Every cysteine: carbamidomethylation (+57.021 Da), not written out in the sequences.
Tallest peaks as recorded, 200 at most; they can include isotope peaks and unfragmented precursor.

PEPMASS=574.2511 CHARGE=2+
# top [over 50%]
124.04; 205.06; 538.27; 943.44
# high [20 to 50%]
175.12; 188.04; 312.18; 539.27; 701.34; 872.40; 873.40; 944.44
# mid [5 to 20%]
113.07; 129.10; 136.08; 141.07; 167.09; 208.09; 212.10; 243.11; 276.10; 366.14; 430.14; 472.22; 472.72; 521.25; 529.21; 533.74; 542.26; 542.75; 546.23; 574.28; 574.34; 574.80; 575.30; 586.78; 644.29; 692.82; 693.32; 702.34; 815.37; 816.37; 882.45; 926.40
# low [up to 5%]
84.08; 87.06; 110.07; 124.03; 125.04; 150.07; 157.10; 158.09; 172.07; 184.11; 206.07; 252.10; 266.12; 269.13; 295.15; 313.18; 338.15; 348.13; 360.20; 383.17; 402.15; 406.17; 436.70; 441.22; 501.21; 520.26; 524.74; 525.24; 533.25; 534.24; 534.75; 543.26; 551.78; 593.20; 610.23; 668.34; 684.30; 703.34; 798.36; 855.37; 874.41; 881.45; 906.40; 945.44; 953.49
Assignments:
ion	m/z
y1	175.12
y2	312.18
y3	441.22
y4	538.27
y5	701.34
y6	815.37
y7	872.40
y8	943.44
y8^2	472.22
b2	205.06
b3	276.10
b6	610.23
y1-NH3	158.09
y2-NH3	295.15
y4-H2O	520.26
y4-NH3	521.25
y6-NH3	798.36
y7-NH3	855.37
b2-CH4SO	141.07
b3-CH4SO	212.10
b5-CH4SO	383.17
b5-NH3	430.14
b6-CH4SO	546.23
b6-NH3	593.20
int. GN	172.07
int. AGN	243.11
int. AGNY	406.17
immonium N	87.06
immonium H	110.07
immonium Y	136.08
b2 13C	206.07
y2 13C	313.18
y4 13C	539.27
y5 13C	702.34
y5 13C2	703.34
y6 13C	816.37
y7 13C	873.40
y7 13C2	874.41
y8 13C	944.44
y8 13C2	945.44
Best match: GM(+15.99)AGNYPEHR
How sure: 99%
Precursor mass error: +0.0 ppm | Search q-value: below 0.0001

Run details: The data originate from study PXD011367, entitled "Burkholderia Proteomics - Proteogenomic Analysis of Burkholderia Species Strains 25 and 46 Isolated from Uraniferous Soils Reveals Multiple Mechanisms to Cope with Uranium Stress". The sample was obtained from Burkholderia sp. H5.7(2011). Recorded for this sample: strain: SRS-46; genome: SAMN08567954; material: cells; treatment: untreated (no uranium); dose: 0 µM uranium; time: 1 day; medium: 4 M medium with 0.04% yeast extract. The peptides result from digestion with trypsin. Tandem mass spectra were obtained on Q Exactive.